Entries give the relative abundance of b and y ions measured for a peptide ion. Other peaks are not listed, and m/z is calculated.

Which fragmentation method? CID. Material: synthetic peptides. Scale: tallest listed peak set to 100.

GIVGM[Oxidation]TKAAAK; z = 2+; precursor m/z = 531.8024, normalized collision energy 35
171.113=5% "b2"
218.150=5% "y2"
270.181=4% "b3"
289.187=3% "y3"
295.187=1% "y6 2+"
327.203=2% "b4"
352.194=1% "b7 2+"
360.224=8% "y4"
368.705=3% "y7 2+"
397.215=27% "y8 2+"
423.231=1% "b9 2+"
446.750=100% "y9 2+"
458.750=1% "b10 2+"
474.238=3% "b5"
488.319=4% "y5"
503.292=3% "y10 2+"
575.286=1% "b6"
589.367=12% "y6"
703.381=2% "b7"
736.402=7% "y7"
774.418=4% "b8"
793.424=39% "y8"
845.455=10% "b9"
892.492=17% "y9"
916.492=15% "b10"
1005.576=1% "y10"

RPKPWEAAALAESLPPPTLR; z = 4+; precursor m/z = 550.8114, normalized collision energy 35
175.119=1% "y1"
195.129=1% "y3 2+"
243.655=1% "y4 2+"
254.161=1% "b2"
288.203=1% "y2"
289.161=1% "b7 3+"
292.182=4% "y5 2+"
312.840=1% "b8 3+"
333.198=1% "b5 2+"
336.519=1% "b9 3+"
340.708=54% "y6 2+"
382.256=1% "b3"
389.251=1% "y3"
397.250=1% "y7 2+"
397.719=2% "b6 2+"
397.893=2% "b11 3+"
433.238=1% "b7 2+"
440.766=4% "y8 2+"
440.907=4% "b12 3+"
469.917=17% "b13 3+"
479.309=1% "b4"
486.303=3% "y4"
504.275=1% "b9 2+"
505.287=1% "y9 2+"
539.963=3% "b15 3+"
540.806=1% "y10 2+"
560.817=3% "b10 2+"
572.314=1% "b16 3+"
583.356=6% "y5"
596.335=5% "b11 2+"
597.348=1% "y11 2+"
604.665=1% "b17 3+"
638.348=1% "b18 3+"
649.695=1% "y18 3+"
660.857=8% "b12 2+"
665.388=1% "b5"
668.385=1% "y13 2+"
676.042=1% "b19 3+"
680.409=100% "y6"
704.373=34% "b13 2+"
760.915=45% "b14 2+"
768.425=1% "y15 2+"
793.493=1% "y7"
794.431=1% "b6"
809.441=1% "b15 2+"
861.465=1% "y16 2+"
865.468=1% "b7"
880.525=1% "y8"
1007.542=1% "b9"
1009.568=1% "y9"
1013.560=1% "b19 2+"

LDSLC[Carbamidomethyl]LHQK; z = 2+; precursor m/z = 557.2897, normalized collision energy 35
229.118=3% "b2"
263.161=1% "y4 2+"
275.171=3% "y2"
316.150=3% "b3"
343.176=2% "y5 2+"
399.718=1% "y6 2+"
412.230=7% "y3"
420.208=1% "b7 2+"
429.234=1% "b4"
443.234=39% "y7 2+"
484.237=2% "b8 2+"
500.748=100% "y8 2+"
525.314=11% "y4"
589.265=1% "b5"
685.345=13% "y5"
702.349=2% "b6"
798.429=3% "y6"
839.408=9% "b7"
885.461=8% "y7"
967.467=5% "b8"
1000.488=2% "y8"